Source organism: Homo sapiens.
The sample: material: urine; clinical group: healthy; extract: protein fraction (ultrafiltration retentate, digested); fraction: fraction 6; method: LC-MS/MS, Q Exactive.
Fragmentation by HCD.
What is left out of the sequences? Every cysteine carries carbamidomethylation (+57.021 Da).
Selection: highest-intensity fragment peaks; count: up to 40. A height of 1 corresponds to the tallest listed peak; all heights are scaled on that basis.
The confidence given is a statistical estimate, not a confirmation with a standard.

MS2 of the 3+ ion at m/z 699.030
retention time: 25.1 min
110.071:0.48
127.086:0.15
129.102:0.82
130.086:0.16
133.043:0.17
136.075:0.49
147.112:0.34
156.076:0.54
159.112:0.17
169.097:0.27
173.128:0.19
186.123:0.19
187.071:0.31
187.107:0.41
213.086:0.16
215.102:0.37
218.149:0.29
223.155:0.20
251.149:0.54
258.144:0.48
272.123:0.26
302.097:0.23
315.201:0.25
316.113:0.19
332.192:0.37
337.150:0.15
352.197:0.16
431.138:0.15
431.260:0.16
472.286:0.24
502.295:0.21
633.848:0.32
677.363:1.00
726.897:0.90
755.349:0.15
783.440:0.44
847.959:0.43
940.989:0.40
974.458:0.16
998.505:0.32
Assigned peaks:
- y1-H2O, 129.102
- y1-NH3, 130.086
- y1, 147.112
- int. GE, 187.071
- a2, 187.107
- b2, 215.102
- y2, 218.149
- b3, 272.123
- int. DGE, 302.097
- int. GEE, 316.113
- y3, 332.192
- int. DGEE, 431.138
- y4, 431.260
- y5, 502.295
- y13^2, 633.848
- y14^2, 677.363
- y15^2, 726.897
- y16^2, 783.440
- y17^2, 847.959
- y19^2, 940.989
- y20^2, 998.505
Assignment: VDGEELVSGRSPGPNVAVNAK (prob. 0.99)
Modified residues: none
Elemental formula: C88H147N27O32
Calculated monoisotopic mass: 2094.0705 Da
Matched intensity: 61%
Cleavages seen: 13 of 20
Protein match: Basement membrane-specific heparan sulfate proteoglycan core protein (HSPG2, P98160)
Location: 4309-4329
Organism: Homo sapiens
Precursor neutral mass: 2094.068 Da